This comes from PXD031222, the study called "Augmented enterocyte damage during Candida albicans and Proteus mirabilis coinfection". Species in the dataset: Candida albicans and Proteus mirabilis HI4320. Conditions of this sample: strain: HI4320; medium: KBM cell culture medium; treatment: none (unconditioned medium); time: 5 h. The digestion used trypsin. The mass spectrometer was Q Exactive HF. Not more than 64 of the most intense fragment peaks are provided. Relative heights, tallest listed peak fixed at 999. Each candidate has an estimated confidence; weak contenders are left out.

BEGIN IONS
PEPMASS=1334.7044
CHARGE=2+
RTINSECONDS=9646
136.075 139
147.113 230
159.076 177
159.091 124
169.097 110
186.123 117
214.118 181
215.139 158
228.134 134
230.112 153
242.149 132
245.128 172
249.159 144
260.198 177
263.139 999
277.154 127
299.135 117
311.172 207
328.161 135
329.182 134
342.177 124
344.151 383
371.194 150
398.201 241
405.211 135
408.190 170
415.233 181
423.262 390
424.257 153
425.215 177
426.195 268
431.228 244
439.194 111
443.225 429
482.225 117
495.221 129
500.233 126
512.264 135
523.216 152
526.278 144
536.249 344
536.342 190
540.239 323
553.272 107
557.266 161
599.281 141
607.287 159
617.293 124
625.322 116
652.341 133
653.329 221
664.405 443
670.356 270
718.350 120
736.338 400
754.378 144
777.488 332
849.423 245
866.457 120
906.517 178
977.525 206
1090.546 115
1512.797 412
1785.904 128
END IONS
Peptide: TGANVNLTLSGQPFYQAELGAIYIK - confident, 99%
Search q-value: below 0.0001
Species: Proteus mirabilis
Observed mass: 2667.394 Da
Stretches of unproven order: T1-G2, T8-Q12, P13-A17, G20-A21
Assigned peaks:
- y1, 147.113
- y2, 260.198
- y3, 423.262
- y4, 536.342
- y6, 664.405
- y7, 777.488
- y8, 906.517
- y13, 1512.797
- b2, 159.076
- b3, 230.112
- b4, 344.151
- b5, 443.225
- b6, 557.266
- b7, 670.356
- b5-H2O, 425.215
- b5-NH3, 426.195
- b6-NH3, 540.239
- b7-H2O, 652.341
- b7-NH3, 653.329
- b8-NH3, 754.378
- b9-H2O, 866.457
- int. NV-CO, 186.123
- int. NV, 214.118
- int. LT, 215.139
- int. NL, 228.134
- int. LGA, 242.149
- int. PF, 245.128
- int. IY-CO, 249.159
- int. IY, 277.154
- int. NLT-H2O, 311.172
- int. NVN, 328.161
- int. NLT, 329.182
- int. GANV, 342.177
- int. AELG, 371.194
- int. GAIY, 405.211
- int. PFY, 408.190
- int. FYQ, 439.194
- int. QPFY, 536.249
- int. PFYQA, 607.287
- Y immonium, 136.075